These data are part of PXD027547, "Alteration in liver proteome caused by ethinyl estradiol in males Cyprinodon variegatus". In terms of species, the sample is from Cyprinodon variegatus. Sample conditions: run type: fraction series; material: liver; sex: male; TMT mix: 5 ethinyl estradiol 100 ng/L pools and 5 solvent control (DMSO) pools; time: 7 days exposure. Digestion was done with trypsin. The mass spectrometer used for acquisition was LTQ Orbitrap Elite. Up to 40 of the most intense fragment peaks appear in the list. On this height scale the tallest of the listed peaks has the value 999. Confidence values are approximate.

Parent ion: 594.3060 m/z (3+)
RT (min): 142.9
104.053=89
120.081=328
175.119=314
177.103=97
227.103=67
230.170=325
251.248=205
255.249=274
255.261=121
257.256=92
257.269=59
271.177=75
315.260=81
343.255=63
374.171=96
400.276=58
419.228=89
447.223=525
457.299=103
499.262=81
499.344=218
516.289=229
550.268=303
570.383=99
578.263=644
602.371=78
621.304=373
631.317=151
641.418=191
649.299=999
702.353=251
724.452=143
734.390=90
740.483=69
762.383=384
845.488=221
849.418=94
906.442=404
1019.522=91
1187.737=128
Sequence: [+229.1629]-GC[+57.0215]MALLGFADNNIR (confidence 99%)
Modifications: a TMT 6/10/11-plex tag on the N-terminus and carbamidomethylation on C2
Formula: C73[13C]4H126N21[15N]O22S2
Theoretical neutral mass: 1779.8963 Da
Intensity explained: 70%
Bond coverage: 10 of 13
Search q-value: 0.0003
Taxon: Cyprinodon variegatus
Order not fixed by the main ion series: G1-C2, N11-I13
What each peak is: 649.30 b4; 578.26 b3; 447.22 b2; 906.44 y8; 762.38 b5; 621.30 a4; 120.08 imm. F; 230.17 tag ion; 175.12 y1; 550.27 a3; 702.35 y6; 516.29 y4; 631.32 y5; 849.42 y7; 1019.52 y9; 734.39 a5; 104.05 imm. M; 419.23 a2; 499.26 y4-NH3; 271.18 y2-NH3